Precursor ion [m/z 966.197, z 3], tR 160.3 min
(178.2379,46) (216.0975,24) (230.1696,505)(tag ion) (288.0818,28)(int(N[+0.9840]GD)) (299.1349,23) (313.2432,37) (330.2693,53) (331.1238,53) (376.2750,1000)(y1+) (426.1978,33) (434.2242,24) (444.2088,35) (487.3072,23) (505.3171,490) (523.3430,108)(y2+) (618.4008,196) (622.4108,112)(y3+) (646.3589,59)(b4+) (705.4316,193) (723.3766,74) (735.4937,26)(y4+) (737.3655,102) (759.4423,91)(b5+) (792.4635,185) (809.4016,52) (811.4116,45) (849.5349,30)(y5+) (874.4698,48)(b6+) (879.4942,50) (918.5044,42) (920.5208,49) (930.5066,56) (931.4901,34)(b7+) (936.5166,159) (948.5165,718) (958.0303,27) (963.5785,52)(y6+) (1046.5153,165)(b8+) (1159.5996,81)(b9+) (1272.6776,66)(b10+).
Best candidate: [+229.1629]-SVTELN[+0.9840]GDIITNTMTLNNIVFK[+229.1629], probability 99%
Modifications: a TMT 6/10/11-plex tag on the N-terminus, deamidation on N6 and a TMT 6/10/11-plex tag on K22
Molecular formula: C122[13C]8H216N28[15N]2O41S
Cleavages seen: 13 of 21
Source protein: Fatty acid-binding protein, liver (FABP1, A0ABI7W134)
Protein positions: 110-131

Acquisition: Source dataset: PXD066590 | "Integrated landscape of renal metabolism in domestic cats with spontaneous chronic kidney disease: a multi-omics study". The origin of the sample is Felis catus. The sample: material: kidney cortex. Enzymatic digestion was performed using trypsin. The mass spectrometer used for acquisition was Orbitrap Fusion Lumos.